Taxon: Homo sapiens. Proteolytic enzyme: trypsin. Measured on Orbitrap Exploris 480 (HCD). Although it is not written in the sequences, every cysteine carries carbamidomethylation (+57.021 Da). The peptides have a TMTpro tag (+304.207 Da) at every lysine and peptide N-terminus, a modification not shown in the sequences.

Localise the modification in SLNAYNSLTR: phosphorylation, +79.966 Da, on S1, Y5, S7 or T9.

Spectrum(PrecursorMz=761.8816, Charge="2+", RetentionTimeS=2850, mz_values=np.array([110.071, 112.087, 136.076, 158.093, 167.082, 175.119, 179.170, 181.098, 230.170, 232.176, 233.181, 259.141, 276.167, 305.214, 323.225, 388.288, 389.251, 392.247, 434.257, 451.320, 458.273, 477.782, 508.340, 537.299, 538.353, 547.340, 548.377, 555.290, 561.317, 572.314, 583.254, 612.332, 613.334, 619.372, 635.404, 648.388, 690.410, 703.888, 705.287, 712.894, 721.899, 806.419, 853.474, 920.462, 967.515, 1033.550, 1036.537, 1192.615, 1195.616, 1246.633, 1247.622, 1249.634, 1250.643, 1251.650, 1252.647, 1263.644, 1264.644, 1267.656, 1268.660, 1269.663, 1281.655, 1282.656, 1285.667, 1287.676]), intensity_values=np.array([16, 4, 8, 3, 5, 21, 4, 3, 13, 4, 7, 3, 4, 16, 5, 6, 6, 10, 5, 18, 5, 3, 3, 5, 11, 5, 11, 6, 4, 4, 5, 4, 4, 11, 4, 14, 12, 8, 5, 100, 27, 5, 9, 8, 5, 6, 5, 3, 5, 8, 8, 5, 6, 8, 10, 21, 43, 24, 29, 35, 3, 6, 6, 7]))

A modification at S7 accounts for b5 at 853.474 and b6 at 967.515, whereas one at Y5 does not. The site that agrees with y2 at 276.167 and y3 at 389.251 is S7 and not T9. The ion evidence from b1 at 392.247, b3 at 619.372 and b4 at 690.410 matches a modified S7 and not a modification on S1. Localized to S7: SLNAYNS[Phospho]LTR.

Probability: 99%
Annotation: immonium R-NH3 = 112.09, immonium Y = 136.08, y1-NH3 = 158.09, y1 = 175.12, y2-NH3 = 259.14, y2 = 276.17, whole tag = 305.21, y3 = 389.25, b1 = 392.25, y4-H3PO4 = 458.27, y5-H3PO4 = 572.31, b3 = 619.37, b4 = 690.41, p-H3PO4++ = 712.89, y7-H3PO4 = 806.42, b5 = 853.47, y8-H3PO4 = 920.46, b6 = 967.52, y9-H3PO4 = 1033.55, b7-H3PO4 = 1036.54